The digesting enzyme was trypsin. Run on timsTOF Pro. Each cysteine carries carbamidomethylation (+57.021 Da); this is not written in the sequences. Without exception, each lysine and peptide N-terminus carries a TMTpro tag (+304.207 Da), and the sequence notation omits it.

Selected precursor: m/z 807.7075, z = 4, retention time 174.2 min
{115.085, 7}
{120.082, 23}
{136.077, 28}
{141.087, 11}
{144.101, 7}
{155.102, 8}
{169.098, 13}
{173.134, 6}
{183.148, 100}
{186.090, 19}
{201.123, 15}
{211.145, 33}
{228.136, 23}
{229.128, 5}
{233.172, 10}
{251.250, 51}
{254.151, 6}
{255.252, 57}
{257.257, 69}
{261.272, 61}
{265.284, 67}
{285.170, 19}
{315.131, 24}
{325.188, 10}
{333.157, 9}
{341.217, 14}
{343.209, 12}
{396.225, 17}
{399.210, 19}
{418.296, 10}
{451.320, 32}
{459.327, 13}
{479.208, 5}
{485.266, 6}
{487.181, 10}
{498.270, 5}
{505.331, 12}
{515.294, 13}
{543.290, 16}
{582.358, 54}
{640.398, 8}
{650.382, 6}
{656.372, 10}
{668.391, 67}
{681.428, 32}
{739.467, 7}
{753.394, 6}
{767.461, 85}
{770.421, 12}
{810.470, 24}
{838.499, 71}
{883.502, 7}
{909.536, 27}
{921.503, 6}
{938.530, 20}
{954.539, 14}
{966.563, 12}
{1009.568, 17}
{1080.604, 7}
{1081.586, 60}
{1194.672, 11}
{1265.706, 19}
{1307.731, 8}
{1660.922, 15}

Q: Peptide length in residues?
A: 26 amino acid residues.

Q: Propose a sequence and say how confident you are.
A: LSYVAAGDLAPINAFIGGLAAQEVMK
Confidence: firm, 99%

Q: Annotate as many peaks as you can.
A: y_1+ at 451.320, y_2+ at 582.358, y_3+ at 681.428, y_3++ at 341.217, y_4+ at 810.470, y_5+ at 938.530, y_6+ at 1009.568, y_7+ at 1080.604, y_10+ at 1307.731, b_1+ at 418.296, b_2+ at 505.331, b_3+ at 668.391, b_4+ at 767.461, b_5+ at 838.499, b_6+ at 909.536, b_7+ at 966.563, b_8+ at 1081.586, b_9+ at 1194.672, b_10+ at 1265.706, b_14+ at 1660.922, y_5-NH3+ at 921.503, b_3-H2O+ at 650.382, a_3+ at 640.398, a_4+ at 739.467, AP internal at 169.098, PI-CO internal at 183.148, PI internal at 211.145, IN internal at 228.136, AAGD internal at 315.131, PIN internal at 325.188, NAF internal at 333.157, APIN internal at 396.225, PINAF internal at 543.290, PINAFI internal at 656.372, F immonium at 120.082, Y immonium at 136.077

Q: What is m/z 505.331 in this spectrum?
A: The ion b_2+ accounts for m/z 505.331: the first 2 residues (LS), charge 1+.

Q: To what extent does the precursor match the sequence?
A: theoretical_mz=807.7053; error=+2.7 ppm.